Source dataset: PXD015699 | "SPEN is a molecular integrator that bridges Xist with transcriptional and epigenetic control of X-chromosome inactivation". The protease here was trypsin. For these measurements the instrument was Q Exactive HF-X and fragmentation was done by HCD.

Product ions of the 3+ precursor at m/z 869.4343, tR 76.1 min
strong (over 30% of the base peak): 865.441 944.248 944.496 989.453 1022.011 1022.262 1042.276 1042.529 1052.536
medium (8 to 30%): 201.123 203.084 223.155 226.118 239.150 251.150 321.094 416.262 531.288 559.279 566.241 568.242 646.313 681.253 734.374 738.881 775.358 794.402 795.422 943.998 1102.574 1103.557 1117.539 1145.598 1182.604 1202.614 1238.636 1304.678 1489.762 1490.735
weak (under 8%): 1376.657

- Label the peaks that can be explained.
  y3 +LQR	416.262
y4 +D	531.288
y5 +D	646.313
y6 +E	775.358
y8 +DV	989.453
y9 +K	1117.539
y9^2	559.279
y16^2	944.496
y18^2 +TD	1052.536
y20^2 +SV	1145.598
y21^2 +N	1202.614
b2 +MA	203.084
b13	1376.657
b14 +L	1489.762

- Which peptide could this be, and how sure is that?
  * MANSVTDLRVTGMLKDVEDDLQR	confident, 99%

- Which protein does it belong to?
  N-alpha-acetyltransferase 35, NatC auxiliary subunit (Naa35, Q6PHQ8), residues 184 to 206.